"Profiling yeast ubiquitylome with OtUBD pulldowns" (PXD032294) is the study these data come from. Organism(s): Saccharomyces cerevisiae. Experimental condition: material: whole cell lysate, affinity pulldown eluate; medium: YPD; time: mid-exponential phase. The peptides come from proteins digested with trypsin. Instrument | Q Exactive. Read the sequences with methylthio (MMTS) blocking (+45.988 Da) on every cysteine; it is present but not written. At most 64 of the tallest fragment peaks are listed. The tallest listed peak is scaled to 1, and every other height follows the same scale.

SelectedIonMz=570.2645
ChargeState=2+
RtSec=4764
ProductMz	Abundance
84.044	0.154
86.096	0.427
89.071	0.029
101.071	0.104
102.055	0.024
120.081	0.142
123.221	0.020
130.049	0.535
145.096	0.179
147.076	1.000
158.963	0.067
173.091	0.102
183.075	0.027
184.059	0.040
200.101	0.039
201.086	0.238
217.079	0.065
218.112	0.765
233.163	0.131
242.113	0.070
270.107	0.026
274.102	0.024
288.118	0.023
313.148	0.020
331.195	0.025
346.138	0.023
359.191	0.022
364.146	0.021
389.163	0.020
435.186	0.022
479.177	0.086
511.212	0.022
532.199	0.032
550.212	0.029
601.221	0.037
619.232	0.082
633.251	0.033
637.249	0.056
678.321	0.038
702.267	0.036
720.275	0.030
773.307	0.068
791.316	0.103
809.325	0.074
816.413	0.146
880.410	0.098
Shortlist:
1. TASEFDSAIAQ 0.99
Calculated mass: 1138.5142 Da
Error: +0.2 ppm
Intensity explained: 81%
Bonds covered: 5 of 10
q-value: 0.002
Taxon: Saccharomyces cerevisiae
Termini: one end was not made by the enzyme
Order not fixed by the main ion series: T1-A2, S3-E4, F5-A8
Labelled peaks: immonium E-H2O (84.044), immonium L/I (86.096), immonium Q (101.071), immonium E (102.055), immonium F (120.081), y1-NH3 (130.049), a2 (145.096), y1 (147.076), b2 (173.091), y2-H2O (200.101), y2-NH3 (201.086), int(SE) (217.079), y2 (218.112), b3-H2O (242.113), int(ASE-H2O) (270.107), int(DSA) (274.102), int(ASE) (288.118), y3 (331.195), int(SEF-H2O) (346.138), int(SEF) (364.146), b4 (389.163), int(ASEF) (435.186), int(SEFD) (479.177), b6-H2O (633.251), b7-H2O (720.275), b8-H2O (791.316), b8 (809.325)